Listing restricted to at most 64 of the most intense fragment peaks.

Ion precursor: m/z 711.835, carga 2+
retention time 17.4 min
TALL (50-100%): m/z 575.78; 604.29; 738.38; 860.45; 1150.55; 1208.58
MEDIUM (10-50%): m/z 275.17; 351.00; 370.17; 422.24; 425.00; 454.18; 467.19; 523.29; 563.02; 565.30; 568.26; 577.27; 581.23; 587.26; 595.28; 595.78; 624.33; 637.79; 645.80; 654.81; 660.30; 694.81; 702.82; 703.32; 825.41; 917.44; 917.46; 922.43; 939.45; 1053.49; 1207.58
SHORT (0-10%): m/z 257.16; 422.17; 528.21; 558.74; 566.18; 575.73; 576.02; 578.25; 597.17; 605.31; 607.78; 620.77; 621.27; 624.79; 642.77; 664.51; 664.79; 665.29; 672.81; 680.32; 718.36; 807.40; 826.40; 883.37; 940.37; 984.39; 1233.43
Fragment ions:
y2 275.17
y3 422.24
y4 523.29
y5 624.33
y6 738.38
y7 825.41
y8 939.45
y9 1053.49
y10 1150.55
y10^2 575.78
y11 1207.58
y11^2 604.29
y12^2 654.81
b4 370.17
y2-H2O 257.16
y7-H2O 807.40
y8-NH3 922.43
y11-H2O^2 595.28
y11-NH3^2 595.78
y12-H2O^2 645.80
b5-NH3 467.19
b6-NH3 581.23
b9-NH3 883.37
b10-NH3 984.39
prec-H2O^2 702.82
prec-NH3^2 703.32
y11 M+1 1208.58
Ranking:
* NTGPNNSNTTFQK: 0.99
Modified residues: none; Intensity explained: 63%; Backbone bonds with an ion: 11 of 12; Precursor neutral mass: 1421.655 Da; Order taken from the database: Q12-K13

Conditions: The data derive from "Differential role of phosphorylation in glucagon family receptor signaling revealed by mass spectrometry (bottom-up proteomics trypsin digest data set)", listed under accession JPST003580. The sample is from Homo sapiens. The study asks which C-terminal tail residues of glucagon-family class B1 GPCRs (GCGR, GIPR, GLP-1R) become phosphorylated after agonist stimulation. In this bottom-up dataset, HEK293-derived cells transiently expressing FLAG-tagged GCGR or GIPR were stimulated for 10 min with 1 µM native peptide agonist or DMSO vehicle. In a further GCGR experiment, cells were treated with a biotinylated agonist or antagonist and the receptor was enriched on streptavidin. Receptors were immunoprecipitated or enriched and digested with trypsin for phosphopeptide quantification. Sample conditions: strain: FreeStyle 293-F; material: cells; treatment: vehicle (DMSO); time: 10 min. Proteins were subjected to digestion with trypsin.